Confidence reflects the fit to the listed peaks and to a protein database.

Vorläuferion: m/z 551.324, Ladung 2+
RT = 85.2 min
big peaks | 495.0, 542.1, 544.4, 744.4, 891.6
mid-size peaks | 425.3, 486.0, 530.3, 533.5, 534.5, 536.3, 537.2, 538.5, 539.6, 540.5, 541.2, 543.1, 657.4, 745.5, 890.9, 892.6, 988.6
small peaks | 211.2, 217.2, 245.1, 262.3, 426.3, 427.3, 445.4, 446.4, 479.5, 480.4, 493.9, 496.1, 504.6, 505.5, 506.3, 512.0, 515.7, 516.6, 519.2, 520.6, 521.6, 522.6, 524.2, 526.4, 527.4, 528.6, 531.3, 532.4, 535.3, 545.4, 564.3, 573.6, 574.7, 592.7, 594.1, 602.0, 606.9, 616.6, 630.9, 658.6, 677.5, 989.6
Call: IPFSILYSR[+6.0201]
Estimated confidence: secure
Modified residues: a heavy SILAC label on R9 | Explained intensity: 57% | Bonds covered: 5 of 8 | Neutral mass: 1100.633 Da | Order taken from the database: L6-R9
Fragment ions: {"495.0": "y8++", "542.1": "precursor-H2O++", "744.4": "y6", "891.6": "y7", "544.4": "y4", "486.0": "y8-H2O++", "892.6": "y7 13C", "657.4": "y5", "988.6": "y8", "530.3": "a5", "745.5": "y6 13C", "658.6": "y5 13C", "989.6": "y8 13C", "427.3": "b4-H2O", "211.2": "b2", "545.4": "y4 13C", "526.4": "y4-H2O"}

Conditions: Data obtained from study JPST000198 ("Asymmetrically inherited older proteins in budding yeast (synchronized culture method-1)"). Organism of origin: Saccharomyces cerevisiae. Conditions of this sample: material: mother cells; treatment: alpha-factor synchronization; time: one cell cycle after G1 release; fraction: fraction 23. The digest was prepared with trypsin. MS instrument: LTQ Orbitrap. The fragment scans are low resolution (about ±0.5 m/z).